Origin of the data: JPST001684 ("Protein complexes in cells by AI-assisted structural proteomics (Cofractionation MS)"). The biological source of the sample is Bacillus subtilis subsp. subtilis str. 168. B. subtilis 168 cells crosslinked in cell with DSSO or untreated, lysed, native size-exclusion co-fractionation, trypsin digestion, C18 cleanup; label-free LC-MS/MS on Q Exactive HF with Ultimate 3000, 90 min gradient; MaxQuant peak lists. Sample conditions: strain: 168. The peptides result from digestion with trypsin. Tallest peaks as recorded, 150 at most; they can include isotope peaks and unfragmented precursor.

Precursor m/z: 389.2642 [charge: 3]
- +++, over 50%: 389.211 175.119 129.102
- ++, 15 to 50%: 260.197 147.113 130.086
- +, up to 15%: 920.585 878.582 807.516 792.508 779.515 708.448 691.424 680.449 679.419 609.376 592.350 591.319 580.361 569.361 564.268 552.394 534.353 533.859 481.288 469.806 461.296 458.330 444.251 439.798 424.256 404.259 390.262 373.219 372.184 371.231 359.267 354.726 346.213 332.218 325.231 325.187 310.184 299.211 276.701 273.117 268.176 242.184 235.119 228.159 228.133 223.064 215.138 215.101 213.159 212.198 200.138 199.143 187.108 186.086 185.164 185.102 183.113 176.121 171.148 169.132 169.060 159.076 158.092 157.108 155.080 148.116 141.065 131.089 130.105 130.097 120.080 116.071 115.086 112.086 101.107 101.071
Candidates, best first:
1) VKRPVQVVLK - 99%
Elemental formula: C54H100N16O12; Calculated mass: 1164.7707 Da; Error: +0.1 ppm; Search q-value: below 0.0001; Protein: Surfactin synthase subunit 3 (srfAC, Q08787); Position in protein: 75-84; Protein's organism: Bacillus subtilis; Precursor neutral mass: 1164.771 Da; Residues the ladder does not order: R3-Q6
Peak assignments: imm. Q = 101.071, imm. K = 101.107, imm. R-NH3 = 112.086, y1-H2O = 129.102, y1-NH3 = 130.086, y1-H2O+i = 130.105, y1-NH3+i = 131.089, y1 = 147.113, y1+i = 148.116, y2-H2O = 242.184, y2 = 260.197, int PVQ = 325.187, b6-NH3²⁺ = 346.213, b6²⁺ = 354.726, y3 = 359.267, b7²⁺ = 404.259, int PVQV = 424.256, y4 = 458.330, y8-NH3²⁺ = 461.296, y8²⁺ = 469.806, int RPVQ = 481.288, y9²⁺ = 533.859, y5-NH3 = 569.361, a6 = 680.449, b6-NH3 = 691.424, b6 = 708.448, b7 = 807.516